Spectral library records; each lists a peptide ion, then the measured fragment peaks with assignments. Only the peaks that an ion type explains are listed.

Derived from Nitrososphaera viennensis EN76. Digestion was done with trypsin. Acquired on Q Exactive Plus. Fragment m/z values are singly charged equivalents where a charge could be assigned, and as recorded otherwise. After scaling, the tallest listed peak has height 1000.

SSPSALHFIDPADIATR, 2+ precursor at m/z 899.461
743.404 | 1000 "y7"
1797.915 | 725 "precursor"
1255.645 | 665 "y11"
1118.585 | 562 "y10"
460.287 | 357 "y4"
971.514 | 344 "y9"
858.433 | 215 "y8"
680.338 | 192 "b7"
1055.513 | 173 "b10"
812.425 | 167 "y15²⁺"
652.341 | 158 "a7"
412.182 | 131 "b5-H2O"
827.405 | 128 "b8"
430.193 | 87 "b5"
256.130 | 84 "PSA internal"
175.119 | 79 "y1"
513.246 | 78 "HFID internal"
369.212 | 77 "PSAL internal"
285.135 | 75 "HF internal"
1368.737 | 64 "y12"
238.119 | 62 "PSA-H2O internal"
1338.634 | 62 "b13"
543.278 | 60 "b6"
398.217 | 43 "LHF internal"
799.413 | 38 "a8"
940.489 | 38 "b9"
347.202 | 37 "y3"
506.270 | 31 "PSALH internal"
890.453 | 26 "precursor-H2O²⁺"
251.150 | 25 "LH internal"
525.269 | 24 "b6-H2O"
662.327 | 21 "b7-H2O"
185.092 | 20 "SP internal"
223.156 | 12 "LH-CO internal"
276.166 | 11 "y2"
254.113 | 11 "b3-H2O"
684.873 | 11 "y12²⁺"
Confidence in the match: 0.99